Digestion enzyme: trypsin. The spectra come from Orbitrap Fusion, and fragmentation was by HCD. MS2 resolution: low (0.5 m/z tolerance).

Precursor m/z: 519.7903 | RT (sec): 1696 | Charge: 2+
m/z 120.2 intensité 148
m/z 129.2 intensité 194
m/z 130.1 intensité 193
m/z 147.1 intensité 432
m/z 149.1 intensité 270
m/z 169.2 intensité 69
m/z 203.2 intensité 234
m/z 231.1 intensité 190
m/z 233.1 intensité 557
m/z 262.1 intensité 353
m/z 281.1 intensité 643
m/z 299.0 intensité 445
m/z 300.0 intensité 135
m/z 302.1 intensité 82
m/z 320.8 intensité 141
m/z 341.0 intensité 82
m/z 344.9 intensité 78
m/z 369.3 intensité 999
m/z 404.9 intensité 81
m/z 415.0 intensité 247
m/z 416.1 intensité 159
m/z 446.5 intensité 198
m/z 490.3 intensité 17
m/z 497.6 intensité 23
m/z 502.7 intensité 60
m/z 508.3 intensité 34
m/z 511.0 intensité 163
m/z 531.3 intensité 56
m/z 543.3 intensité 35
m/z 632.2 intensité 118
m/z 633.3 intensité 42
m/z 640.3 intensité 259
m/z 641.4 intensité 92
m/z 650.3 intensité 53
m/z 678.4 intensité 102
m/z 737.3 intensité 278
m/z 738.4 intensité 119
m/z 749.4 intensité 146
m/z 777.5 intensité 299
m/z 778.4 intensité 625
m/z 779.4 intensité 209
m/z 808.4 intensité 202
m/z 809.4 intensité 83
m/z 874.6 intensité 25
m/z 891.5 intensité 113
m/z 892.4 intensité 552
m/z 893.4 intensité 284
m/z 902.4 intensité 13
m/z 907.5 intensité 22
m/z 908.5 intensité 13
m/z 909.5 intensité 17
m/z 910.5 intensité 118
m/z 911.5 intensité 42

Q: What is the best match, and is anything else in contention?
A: FINRFVDK
Probability: 0.99
Lower-ranked matches: n/a

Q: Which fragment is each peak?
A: 129.2: y1-18; 147.1: y1; 233.1: a2; 262.1: y2; 490.3: y4-18; 508.3: y4; 511.0: prec-18^2; 531.3: b4; 650.3: a5; 678.4: b5; 777.5: b6; 778.4: y6; 779.4: y6+i; 891.5: y7; 892.4: b7; 893.4: b7+i

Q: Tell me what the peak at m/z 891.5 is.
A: Ion: y7. m/z: 891.5. Corresponds to the last 7 residues (INRFVDK), charge 1+.

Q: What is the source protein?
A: Myotubularin-related protein 5 (Sbf1, Q6ZPE2), residues 829 to 836.

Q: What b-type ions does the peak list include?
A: b4, b5, b6 and b7.

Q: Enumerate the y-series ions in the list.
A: y1, y2, y4, y6 and y7.